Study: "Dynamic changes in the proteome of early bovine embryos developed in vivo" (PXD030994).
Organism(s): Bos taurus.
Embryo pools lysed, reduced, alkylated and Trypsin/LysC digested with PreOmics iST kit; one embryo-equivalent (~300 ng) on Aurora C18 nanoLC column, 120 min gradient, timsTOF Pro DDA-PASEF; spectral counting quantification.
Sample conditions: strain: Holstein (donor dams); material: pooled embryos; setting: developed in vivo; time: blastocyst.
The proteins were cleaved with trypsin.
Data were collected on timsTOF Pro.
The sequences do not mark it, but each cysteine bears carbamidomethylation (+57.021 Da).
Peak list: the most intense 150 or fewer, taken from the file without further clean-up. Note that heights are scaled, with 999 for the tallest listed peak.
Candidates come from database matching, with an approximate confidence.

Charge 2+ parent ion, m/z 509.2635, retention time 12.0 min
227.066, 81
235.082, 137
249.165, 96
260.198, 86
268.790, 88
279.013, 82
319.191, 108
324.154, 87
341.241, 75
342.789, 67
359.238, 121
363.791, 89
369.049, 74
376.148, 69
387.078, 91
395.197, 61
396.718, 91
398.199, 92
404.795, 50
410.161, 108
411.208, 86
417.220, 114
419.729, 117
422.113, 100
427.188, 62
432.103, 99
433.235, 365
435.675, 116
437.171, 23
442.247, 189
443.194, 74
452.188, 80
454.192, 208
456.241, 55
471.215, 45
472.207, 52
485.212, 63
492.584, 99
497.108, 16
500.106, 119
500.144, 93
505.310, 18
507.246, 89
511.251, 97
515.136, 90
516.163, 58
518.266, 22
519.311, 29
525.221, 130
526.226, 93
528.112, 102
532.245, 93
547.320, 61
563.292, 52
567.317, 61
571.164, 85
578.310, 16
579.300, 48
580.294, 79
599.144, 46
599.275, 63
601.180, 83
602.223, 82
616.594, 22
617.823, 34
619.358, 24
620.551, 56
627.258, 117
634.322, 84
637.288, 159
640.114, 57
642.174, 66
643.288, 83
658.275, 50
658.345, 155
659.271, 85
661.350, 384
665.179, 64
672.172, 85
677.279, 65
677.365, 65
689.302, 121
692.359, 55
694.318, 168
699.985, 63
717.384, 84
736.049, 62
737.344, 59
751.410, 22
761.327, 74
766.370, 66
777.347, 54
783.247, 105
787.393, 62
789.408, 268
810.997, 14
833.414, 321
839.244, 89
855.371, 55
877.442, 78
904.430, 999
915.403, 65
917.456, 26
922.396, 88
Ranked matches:
1. LDQDINATK: confident, 99%
Molecular formula: C42H72N12O17 | Mass error: -1.4 ppm | Intensity explained: 24% | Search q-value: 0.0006 | Precursor neutral mass: 1016.512 Da
Interpreted peaks:
319.191: y3
433.235: y4
454.192: b4-H2O
471.215: int QDIN
472.207: b4
661.350: y6
789.408: y7
904.430: y8